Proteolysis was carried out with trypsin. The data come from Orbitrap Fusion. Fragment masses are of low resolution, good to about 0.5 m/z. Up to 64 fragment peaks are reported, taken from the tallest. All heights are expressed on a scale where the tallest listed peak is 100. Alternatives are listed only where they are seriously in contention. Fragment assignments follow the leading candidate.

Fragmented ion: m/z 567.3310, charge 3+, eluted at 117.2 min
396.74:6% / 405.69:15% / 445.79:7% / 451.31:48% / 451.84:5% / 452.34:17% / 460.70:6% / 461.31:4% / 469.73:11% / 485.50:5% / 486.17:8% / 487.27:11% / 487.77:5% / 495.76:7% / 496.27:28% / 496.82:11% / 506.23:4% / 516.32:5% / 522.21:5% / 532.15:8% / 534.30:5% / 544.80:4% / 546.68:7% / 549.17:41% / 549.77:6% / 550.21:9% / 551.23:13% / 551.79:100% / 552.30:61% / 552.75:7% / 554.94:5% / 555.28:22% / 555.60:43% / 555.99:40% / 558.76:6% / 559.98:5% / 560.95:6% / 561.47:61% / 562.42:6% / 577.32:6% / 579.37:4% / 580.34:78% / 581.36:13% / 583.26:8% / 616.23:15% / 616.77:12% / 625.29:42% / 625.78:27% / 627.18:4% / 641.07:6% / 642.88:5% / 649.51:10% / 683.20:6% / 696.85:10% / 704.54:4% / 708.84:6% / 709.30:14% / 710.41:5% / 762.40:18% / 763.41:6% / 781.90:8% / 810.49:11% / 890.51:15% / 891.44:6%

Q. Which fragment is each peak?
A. y4(2+) 405.69, b6(2+) 445.79, y1 451.31, y5(2+) 469.73, b7-18(2+) 487.27, b7(2+) 496.27, a3 534.30, b8-18(2+) 551.79, y2 580.34, y2 M+1 581.36, b9(2+) 625.29, y3 709.30, y3 M+1 710.41, b5 762.40, b5 M+1 763.41, y4 810.49, b6 890.51, b6 M+1 891.44

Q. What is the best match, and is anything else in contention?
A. [+304.2071]-GSISIQTEEK[+304.2071]
Probability correct: 0.99

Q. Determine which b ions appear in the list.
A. b5, b6, b7 and b9.

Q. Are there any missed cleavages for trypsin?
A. The peptide contains none.

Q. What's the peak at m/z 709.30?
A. m/z 709.30 represents y3, namely the last 3 residues (EEK), charge 1+.

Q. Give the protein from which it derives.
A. Semenogelin-2 (SEMG2, Q95196), residues 316 to 325 (not unique: other genes encoding it, 1).